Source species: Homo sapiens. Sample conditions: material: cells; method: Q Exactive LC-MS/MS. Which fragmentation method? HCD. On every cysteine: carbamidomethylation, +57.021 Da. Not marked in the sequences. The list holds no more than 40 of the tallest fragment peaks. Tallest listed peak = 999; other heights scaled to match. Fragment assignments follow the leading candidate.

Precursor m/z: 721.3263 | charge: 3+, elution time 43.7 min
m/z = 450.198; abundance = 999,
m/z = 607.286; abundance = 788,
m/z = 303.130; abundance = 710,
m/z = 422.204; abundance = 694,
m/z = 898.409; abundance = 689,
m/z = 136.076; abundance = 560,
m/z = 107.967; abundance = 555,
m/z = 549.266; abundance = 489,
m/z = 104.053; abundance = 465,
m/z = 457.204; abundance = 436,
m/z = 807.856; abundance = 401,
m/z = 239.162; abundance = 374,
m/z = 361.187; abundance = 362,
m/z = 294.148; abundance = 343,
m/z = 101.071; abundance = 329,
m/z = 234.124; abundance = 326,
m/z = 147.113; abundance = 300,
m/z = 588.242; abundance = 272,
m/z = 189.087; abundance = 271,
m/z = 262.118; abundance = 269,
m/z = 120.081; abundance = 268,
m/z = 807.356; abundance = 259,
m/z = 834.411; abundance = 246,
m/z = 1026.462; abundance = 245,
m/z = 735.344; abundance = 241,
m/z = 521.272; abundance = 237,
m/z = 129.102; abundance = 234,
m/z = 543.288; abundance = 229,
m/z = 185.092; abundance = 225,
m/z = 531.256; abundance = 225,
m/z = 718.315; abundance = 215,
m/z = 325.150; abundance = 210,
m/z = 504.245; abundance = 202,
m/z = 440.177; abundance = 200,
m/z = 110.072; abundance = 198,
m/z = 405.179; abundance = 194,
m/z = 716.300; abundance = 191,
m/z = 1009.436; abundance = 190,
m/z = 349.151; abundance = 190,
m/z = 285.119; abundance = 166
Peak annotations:
m/z 101.07: Q immonium
m/z 104.05: M immonium
m/z 120.08: F immonium
m/z 129.10: y1-H2O+
m/z 136.08: Y immonium
m/z 147.11: y1+
m/z 185.09: internal PS
m/z 189.09: b2+
m/z 234.12: internal NF-CO
m/z 262.12: internal NF
m/z 285.12: b3-H2O+
m/z 294.15: y2+
m/z 303.13: b3+
m/z 349.15: internal SNF
m/z 361.19: internal NFV
m/z 405.18: y3-NH3+
m/z 422.20: y3+
m/z 450.20: b4+
m/z 457.20: internal PSSAN
m/z 521.27: a5+
m/z 531.26: b5-H2O+
m/z 543.29: y5-CH4SO+
m/z 549.27: b5+
m/z 588.24: internal PSSANM
m/z 607.29: y5+
m/z 718.32: y6-NH3+
m/z 735.34: y6+
m/z 807.36: y14++
m/z 807.86: y14++ iso1
m/z 834.41: y7-CH4SO+
m/z 898.41: y7+
m/z 1009.44: y8-NH3+
m/z 1026.46: y8+
Ranking:
#1 TSNFVPSSANMQYQGQQM[Oxidation]K	99%
Elemental formula: C90H140N26O32S2
Theoretical neutral mass: 2160.9568 Da
Precursor error: +0.1 ppm
Matched intensity: 86%
Bonds covered: 11 of 18
From protein: RNA-binding protein 33 (RBM33, Q96EV2)
Protein positions: 890-908
Order not shown by the fragments: T1-S2, P6-M11, G15-Q16